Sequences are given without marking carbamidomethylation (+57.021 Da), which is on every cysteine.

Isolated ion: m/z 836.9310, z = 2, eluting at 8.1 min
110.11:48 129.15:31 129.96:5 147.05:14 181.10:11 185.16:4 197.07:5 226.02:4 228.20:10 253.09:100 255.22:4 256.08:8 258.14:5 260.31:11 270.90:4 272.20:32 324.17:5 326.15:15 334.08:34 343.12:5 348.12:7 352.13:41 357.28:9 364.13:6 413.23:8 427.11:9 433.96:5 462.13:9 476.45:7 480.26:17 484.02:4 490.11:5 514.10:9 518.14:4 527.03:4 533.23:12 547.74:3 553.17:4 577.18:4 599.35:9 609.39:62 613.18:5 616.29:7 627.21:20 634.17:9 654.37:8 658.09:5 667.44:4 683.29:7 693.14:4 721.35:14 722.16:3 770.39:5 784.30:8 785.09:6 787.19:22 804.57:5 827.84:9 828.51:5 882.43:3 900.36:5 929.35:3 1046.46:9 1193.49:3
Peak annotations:
mz,ion
253.09,b2
609.39,b5-18
352.13,b3
334.08,b3-18
129.15,y1-18
627.21,b5
480.26,b4
721.35,y7
147.05,y1
533.23,y5
260.31,y2
1046.46,y10
634.17,y6
599.35,a5 or b11^2
462.13,b4-18
827.84,prec-18^2
616.29,y6-18
324.17,a3
1193.49,y11
722.16,y7 iso1
Best candidate: HDVKFPLDSTGSELK
Probability: 99%
Alternatives: n/a
Formula: C74H117N19O25
Calculated monoisotopic mass: 1671.8468 Da
Precursor error: +0.4 ppm
Precursor neutral mass: 1671.847 Da
Order not shown by the fragments: H1-D2, P6-D8, G11-E13

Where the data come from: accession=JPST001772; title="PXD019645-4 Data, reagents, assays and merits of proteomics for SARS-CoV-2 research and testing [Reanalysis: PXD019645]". Protease: trypsin. Note that the instrument was Orbitrap Fusion Lumos. Fragment m/z values are accurate only to about 0.5.